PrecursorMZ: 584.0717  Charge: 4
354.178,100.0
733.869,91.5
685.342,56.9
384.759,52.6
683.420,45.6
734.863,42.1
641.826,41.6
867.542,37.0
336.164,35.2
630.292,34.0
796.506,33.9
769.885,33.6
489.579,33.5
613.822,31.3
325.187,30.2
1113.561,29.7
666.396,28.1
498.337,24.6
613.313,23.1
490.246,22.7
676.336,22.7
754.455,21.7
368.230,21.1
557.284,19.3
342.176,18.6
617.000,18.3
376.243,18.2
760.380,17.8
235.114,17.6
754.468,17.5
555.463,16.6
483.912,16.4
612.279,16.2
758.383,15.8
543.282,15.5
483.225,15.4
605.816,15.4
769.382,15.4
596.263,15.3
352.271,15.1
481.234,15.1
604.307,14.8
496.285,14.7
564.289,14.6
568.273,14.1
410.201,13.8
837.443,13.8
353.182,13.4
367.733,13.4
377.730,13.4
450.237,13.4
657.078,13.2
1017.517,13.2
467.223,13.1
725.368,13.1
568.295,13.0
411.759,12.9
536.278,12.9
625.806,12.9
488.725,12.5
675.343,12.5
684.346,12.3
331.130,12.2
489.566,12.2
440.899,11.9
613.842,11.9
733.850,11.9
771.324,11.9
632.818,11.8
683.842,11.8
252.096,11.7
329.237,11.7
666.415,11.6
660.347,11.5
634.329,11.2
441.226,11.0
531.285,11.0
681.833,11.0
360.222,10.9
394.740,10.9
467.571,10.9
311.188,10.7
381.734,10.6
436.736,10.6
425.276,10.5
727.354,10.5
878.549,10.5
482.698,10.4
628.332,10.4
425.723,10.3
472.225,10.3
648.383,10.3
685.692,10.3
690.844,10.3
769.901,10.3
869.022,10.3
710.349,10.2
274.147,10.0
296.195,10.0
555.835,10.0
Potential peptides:
* KKLQQGIAPSGPAGELKFEPHT | firm, 99%
Share of listed intensity explained: 41%; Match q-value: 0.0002; Protein: Nucleobindin-2 (Nucb2, P81117); Taxon: Mus musculus; Measured neutral mass: 2332.258 Da; Order not fixed by the main ion series: K1-Q4, Q5-G6, P12-A13, G14-L16, P20-T22
Ions assigned:
m/z 354.178: y3
m/z 483.225: y4
m/z 630.292: y5
m/z 758.383: y6
m/z 353.182: y9^3+
m/z 613.313: y11^2+
m/z 641.826: y12^2+
m/z 685.342: y13^2+
m/z 733.869: y14^2+
m/z 489.579: y14^3+
m/z 769.382: y15^2+
m/z 498.337: b4
m/z 683.420: b6
m/z 796.506: b7
m/z 867.542: b8
m/z 336.164: y3-H2O
m/z 612.279: y5-H2O
m/z 604.307: y11-H2O^2+
m/z 632.818: y12-H2O^2+
m/z 676.336: y13-H2O^2+
m/z 760.380: y15-H2O^2+
m/z 352.271: b3-H2O
m/z 666.396: b6-NH3
m/z 410.201: int PSGPA
m/z 467.223: int PSGPAG

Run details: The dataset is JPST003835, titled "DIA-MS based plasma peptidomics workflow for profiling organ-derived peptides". The sample is from Mus musculus. Experimental condition: material: pancreas; extract: endogenous peptide extract. The analysis was done without digesting the sample with a protease. Recorded on timsTOF HT.